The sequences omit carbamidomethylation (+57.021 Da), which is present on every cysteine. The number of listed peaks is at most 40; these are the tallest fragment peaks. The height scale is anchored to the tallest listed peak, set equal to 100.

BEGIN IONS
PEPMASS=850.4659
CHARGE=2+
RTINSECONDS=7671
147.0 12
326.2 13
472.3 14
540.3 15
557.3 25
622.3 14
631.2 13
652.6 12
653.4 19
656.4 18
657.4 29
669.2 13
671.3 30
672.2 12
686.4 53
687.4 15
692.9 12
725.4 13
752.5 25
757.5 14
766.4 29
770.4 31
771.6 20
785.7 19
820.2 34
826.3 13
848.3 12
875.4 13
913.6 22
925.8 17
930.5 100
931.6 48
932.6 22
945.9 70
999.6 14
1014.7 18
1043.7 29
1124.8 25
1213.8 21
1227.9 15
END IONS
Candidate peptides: {"AQVTSGLLPFPEVTLQ": "high, 85%", "something else": "very low, 15%"}
Modified residues: none | Elemental formula: C78H126N18O24 | Monoisotopic mass: 1698.9192 Da | Error: -1.2 ppm | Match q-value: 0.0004 | Observed mass: 1698.917 Da | Specificity: one end was not made by the enzyme | Residues the ladder does not order: A1-S5, G6-L7, P9-F10, P11-L15
Annotation: 147.0 -> y1+, 657.4 -> b7+, 686.4 -> y6+, 687.4 -> y6+ iso1, 752.5 -> b8-H2O+, 770.4 -> b8+, 930.5 -> y8+, 931.6 -> y8+ iso1, 1014.7 -> b10+, 1043.7 -> y9+, 1213.8 -> y11+

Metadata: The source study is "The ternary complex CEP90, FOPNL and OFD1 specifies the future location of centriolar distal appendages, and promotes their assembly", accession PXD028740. Organism: Homo sapiens. Digestion enzyme: trypsin. MS/MS on Orbitrap Fusion, fragmentation by CID. Fragments were measured at unit resolution, so match them within 0.5 m/z.